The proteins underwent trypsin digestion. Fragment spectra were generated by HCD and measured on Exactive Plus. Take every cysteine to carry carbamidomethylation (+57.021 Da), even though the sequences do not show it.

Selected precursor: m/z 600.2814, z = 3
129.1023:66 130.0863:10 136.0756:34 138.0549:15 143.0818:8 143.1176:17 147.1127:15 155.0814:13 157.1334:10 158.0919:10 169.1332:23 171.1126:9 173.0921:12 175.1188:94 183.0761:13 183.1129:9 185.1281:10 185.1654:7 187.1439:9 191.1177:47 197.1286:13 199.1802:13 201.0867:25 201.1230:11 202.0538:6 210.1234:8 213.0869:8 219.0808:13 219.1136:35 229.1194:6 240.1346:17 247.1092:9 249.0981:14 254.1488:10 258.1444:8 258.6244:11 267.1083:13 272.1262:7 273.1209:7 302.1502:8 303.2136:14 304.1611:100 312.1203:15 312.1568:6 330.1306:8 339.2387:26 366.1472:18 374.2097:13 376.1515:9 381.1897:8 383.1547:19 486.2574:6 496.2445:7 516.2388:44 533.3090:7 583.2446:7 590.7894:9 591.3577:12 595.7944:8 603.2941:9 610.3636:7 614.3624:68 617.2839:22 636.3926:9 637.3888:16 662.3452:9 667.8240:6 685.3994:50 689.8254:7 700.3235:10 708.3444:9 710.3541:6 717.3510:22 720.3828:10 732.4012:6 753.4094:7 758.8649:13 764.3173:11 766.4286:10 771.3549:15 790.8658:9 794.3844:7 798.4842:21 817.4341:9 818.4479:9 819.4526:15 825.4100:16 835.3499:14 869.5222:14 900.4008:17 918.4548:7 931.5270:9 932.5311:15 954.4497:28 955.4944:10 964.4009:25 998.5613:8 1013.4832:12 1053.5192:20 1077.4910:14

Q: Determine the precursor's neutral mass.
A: 1797.822 Da; that is (m/z − 1.00728) times 3.

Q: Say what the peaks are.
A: y2+ (304.1611); y1+ (175.1188); a2+ (191.1177); y4+ (516.2388); b2+ (219.1136); y8+ (964.4009); y12++ (717.3510); y5+ (617.2839); b3+ (366.1472); y8-CH4SO+ (900.4008); y9+ (1077.4910); y7+ (835.3499); y13-CH4SO++ (758.8649); y9-CH4SO+ (1013.4832); y6+ (764.3173); y4++ (258.6244); y1-NH3+ (158.0919); y6-CH4SO+ (700.3235); y13++ (790.8658); internal M(ox)VE (376.1515); y10++ (603.2941); y12-H2O++ (708.3444); b7-H2O+ (817.4341); b3-CH4SO+ (302.1502); y11++ (667.8240)

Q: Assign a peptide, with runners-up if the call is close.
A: FAM(ox)VEKIEAM(ox)TPDER
Assignment confidence: very high, 99%

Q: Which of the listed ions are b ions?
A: b2 and b3.

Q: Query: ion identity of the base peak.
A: Ion: y2+. m/z: 304.1611. Corresponds to the last 2 residues (ER), charge 1+.